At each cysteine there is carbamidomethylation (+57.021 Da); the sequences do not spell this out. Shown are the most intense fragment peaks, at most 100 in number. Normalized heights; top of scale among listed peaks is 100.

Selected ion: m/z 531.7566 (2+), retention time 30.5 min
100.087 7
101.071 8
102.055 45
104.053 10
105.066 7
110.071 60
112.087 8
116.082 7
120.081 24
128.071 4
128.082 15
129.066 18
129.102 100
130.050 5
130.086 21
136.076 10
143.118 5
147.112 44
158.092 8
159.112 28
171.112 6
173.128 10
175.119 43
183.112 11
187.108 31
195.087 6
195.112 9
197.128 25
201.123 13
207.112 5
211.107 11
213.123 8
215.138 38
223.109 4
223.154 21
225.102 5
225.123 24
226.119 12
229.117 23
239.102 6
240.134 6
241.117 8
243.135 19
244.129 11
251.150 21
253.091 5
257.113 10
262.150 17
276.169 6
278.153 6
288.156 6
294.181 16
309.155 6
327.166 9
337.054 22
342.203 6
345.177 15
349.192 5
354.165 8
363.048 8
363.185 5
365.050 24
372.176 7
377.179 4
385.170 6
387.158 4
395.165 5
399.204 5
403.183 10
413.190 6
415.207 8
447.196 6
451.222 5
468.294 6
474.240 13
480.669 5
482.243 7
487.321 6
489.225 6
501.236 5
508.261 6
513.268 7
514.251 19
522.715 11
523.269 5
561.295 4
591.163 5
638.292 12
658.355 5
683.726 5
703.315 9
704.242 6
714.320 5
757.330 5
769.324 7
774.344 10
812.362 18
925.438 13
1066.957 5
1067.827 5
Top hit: HLESNGMFK - high
Elemental formula: C46H71N13O14S
Calculated monoisotopic mass: 1061.4964 Da
Cleavages seen: 6 of 8
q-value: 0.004
Order not shown by the fragments: E3-N5
Assignments: 147.11 is y1, 294.18 is y2, 482.24 is y4, 812.36 is y7, 925.44 is y8, 251.15 is b2, 638.29 is b6, 769.32 is b7, 385.17 is b7^2, 129.10 is y1-18, 130.09 is y1-17, 276.17 is y2-18, 223.15 is a2, 102.06 is E immonium, 104.05 is M immonium, 110.07 is H immonium, 120.08 is F immonium

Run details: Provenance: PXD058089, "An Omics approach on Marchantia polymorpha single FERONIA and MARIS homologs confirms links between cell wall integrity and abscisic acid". Sample: Marchantia polymorpha. Enzyme: trypsin. Instrument: Q Exactive Plus, HCD.